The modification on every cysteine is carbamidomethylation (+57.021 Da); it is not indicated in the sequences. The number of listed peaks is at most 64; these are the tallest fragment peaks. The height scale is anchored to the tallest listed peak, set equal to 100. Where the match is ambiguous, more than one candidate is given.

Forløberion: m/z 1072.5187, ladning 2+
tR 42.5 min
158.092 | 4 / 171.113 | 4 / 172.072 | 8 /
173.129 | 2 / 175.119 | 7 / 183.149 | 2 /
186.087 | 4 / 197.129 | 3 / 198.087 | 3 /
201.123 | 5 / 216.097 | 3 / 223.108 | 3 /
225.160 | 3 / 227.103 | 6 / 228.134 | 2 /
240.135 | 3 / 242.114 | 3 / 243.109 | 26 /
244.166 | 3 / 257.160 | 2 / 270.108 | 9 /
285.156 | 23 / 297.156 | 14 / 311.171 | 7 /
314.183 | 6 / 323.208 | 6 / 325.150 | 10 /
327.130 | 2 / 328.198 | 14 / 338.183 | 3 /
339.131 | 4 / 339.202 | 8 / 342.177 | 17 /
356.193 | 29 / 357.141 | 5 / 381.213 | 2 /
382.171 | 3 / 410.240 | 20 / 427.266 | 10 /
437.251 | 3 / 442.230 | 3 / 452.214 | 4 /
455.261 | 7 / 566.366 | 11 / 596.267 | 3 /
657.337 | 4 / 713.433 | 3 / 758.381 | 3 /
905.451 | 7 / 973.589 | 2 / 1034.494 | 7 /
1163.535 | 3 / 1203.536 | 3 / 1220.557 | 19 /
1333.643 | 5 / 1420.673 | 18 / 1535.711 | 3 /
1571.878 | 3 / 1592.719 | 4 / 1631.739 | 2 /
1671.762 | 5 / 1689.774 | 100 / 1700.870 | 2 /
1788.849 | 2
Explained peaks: nothing assigned
Proposed sequence: unknown

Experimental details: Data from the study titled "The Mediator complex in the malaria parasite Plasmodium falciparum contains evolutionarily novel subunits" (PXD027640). Taxonomy: Plasmodium falciparum 3D7. Co-immunoprecipitation of HA-tagged PfMed31 from P. falciparum 3D7 parasites; bound proteins analysed by LC-MS/MS on a Q Exactive. Proteins were digested with trypsin. Instrument used: Q Exactive.